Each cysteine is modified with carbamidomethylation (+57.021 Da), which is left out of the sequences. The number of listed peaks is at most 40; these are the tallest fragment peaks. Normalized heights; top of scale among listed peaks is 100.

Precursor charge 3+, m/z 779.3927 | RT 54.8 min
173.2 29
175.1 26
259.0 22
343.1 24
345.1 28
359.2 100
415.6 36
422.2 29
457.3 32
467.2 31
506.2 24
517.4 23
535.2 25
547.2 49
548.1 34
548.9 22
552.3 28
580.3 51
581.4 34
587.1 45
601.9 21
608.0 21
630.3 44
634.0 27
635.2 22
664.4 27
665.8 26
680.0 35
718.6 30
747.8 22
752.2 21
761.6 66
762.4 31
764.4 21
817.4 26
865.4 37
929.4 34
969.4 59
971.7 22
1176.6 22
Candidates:
* HQSNIHLVNEWITNDISSTK (near certain)
PTMs: none | Elemental formula: C101H158N30O34 | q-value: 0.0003
Marked peaks: 422.2 = y4, 535.2 = y5, 764.4 = y7, 865.4 = y8, 467.2 = b4, 580.3 = b5, 359.2 = b6++, 415.6 = b7++, 929.4 = b8, 587.1 = b10++, 680.0 = b11++, 552.3 = a5

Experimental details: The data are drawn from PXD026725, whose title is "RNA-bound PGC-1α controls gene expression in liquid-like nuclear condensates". The sample comes from Mus musculus. Peptides were generated by digestion with trypsin. MS2 resolution: low (0.5 m/z tolerance).